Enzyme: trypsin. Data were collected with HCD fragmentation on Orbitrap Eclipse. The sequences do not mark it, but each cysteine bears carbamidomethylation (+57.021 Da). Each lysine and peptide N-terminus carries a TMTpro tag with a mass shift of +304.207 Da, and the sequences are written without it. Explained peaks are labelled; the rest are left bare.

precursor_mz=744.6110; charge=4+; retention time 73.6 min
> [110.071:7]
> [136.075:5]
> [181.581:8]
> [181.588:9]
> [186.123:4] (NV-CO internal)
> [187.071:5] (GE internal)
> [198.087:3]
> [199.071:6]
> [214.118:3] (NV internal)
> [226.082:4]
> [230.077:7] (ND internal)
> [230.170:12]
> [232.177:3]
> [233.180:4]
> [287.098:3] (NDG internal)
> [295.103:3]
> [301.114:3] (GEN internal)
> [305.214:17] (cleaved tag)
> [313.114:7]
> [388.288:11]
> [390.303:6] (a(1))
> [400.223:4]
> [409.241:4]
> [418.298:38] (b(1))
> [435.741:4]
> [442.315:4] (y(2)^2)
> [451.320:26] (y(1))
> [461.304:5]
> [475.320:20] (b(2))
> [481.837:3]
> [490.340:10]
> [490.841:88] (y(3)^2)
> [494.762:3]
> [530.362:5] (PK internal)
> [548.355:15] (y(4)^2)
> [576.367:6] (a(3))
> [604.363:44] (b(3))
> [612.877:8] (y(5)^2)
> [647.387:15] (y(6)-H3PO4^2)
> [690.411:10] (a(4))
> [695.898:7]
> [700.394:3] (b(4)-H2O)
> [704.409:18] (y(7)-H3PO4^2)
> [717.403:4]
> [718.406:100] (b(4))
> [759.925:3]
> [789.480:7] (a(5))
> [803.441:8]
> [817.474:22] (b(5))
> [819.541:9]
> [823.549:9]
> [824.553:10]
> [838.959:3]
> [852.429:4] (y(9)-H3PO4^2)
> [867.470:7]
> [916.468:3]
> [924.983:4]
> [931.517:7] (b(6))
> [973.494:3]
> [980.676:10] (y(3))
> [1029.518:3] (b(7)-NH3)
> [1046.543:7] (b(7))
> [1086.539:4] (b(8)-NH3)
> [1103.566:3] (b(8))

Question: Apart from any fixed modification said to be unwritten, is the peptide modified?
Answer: Yes, this peptide carries phosphorylation on S10 and phosphorylation on S13.

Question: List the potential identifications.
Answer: LGENVNDGAS(ph)ENS(ph)EDPKK
How sure: 0.99
Not ruled out: none